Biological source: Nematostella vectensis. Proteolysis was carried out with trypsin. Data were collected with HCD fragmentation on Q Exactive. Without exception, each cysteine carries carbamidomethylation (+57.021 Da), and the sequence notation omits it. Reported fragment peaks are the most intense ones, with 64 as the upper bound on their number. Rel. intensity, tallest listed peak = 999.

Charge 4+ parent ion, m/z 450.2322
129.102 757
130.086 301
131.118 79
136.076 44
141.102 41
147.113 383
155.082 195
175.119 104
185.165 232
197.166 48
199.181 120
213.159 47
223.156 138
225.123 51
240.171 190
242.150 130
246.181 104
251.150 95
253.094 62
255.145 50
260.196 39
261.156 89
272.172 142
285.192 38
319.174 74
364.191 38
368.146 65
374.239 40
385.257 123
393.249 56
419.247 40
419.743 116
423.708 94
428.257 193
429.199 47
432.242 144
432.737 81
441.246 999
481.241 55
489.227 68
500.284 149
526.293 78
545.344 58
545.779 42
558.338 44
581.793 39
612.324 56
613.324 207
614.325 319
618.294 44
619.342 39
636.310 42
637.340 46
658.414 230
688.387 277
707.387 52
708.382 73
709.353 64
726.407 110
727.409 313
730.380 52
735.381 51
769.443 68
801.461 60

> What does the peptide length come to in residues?
15 residues.

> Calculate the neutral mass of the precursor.
Subtract 1.00728 from the m/z and multiply the result by 4: 1796.900 Da.

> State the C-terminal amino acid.
Arginine, written R.

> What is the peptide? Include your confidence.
{"HIETLDHMLAHDIPR": "secure"}

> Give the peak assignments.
{"175.119": "y1", "272.172": "y2", "385.257": "y3", "500.284": "y4", "637.340": "y5", "319.174": "y5^2", "708.382": "y6", "251.150": "b2", "481.241": "b4", "709.353": "b6", "423.708": "b7^2", "489.227": "b8^2", "255.145": "y2-17", "223.156": "a2"}

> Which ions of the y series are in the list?
y1, y2, y3, y4, y5 and y6.

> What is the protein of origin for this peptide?
Uncharacterized protein (NEMVEDRAFT_v1g158412, A7RGP8), residues 378 to 392.

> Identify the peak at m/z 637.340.
The annotation at m/z 637.340 is y5, which stands for the last 5 residues (HDIPR), charge 1+.